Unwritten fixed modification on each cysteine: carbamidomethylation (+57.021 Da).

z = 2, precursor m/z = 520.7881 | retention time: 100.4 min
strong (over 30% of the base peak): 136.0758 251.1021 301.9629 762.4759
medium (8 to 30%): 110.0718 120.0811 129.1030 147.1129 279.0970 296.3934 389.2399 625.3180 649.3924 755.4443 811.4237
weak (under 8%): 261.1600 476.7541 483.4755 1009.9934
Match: DYLFLLEK
Conf.: 0.99
Competing matches: -
PTMs: none; Precursor error: +2.5 ppm; Matched intensity: 66%; Bond coverage: 4 of 7; Observed mass: 1039.562 Da
Peak identities: 147.1129: y1, 389.2399: y3, 649.3924: y5, 762.4759: y6, 279.0970: b2, 129.1030: y1-H2O, 251.1021: a2, 261.1600: int(LF), 120.0811: immonium F, 136.0758: immonium Y

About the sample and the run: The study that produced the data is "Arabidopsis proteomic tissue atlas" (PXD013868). organism=Arabidopsis thaliana. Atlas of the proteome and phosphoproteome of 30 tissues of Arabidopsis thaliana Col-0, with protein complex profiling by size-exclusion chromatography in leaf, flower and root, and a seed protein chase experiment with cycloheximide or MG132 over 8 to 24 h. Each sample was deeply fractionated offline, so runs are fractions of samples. Recorded for this sample: strain: Columbia-0; genotype: wild type. Digested with trypsin. Spectra from Q Exactive HF, fragmentation method HCD.